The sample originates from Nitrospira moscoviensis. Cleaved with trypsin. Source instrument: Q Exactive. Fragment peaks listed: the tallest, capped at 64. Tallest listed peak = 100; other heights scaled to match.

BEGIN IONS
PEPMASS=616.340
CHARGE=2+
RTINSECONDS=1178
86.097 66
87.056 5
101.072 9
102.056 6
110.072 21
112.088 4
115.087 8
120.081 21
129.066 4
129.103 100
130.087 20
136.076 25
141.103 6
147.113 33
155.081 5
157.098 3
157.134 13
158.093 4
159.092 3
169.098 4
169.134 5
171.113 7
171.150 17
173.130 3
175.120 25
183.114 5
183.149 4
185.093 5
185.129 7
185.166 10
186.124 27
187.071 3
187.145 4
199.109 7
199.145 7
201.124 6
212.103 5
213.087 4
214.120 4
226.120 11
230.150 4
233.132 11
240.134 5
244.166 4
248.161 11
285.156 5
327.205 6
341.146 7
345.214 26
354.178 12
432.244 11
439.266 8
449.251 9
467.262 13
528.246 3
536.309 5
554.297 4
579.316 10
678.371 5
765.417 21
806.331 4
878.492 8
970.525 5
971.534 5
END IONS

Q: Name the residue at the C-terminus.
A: K = lysine.

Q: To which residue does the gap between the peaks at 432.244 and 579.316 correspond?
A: Spacing 147.072 -> phenylalanine (F), residue mass 147.068.

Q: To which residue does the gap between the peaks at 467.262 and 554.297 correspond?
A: The spacing comes out at 87.035. That corresponds to serine (S), residue mass 87.032.

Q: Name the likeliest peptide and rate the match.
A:
#1 [-17.0265]-QGGKISVFSPTK, 99%

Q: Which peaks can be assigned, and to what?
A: 129.10 is y1-H2O, 86.10 is immonium L/I, 147.11 is y1, 345.21 is y3, 765.42 is y7, 120.08 is immonium F, 130.09 is y1-NH3, 467.26 is b5, 354.18 is b4, 432.24 is y4, 248.16 is y2, 579.32 is y5, 101.07 is immonium Q, 449.25 is b5-H2O, 878.49 is y8, 439.27 is a5, 327.21 is y3-H2O, 230.15 is y2-H2O, 554.30 is b6

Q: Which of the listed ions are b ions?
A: b4, b5 and b6.

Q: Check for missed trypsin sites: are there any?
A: The count is 1, after K4.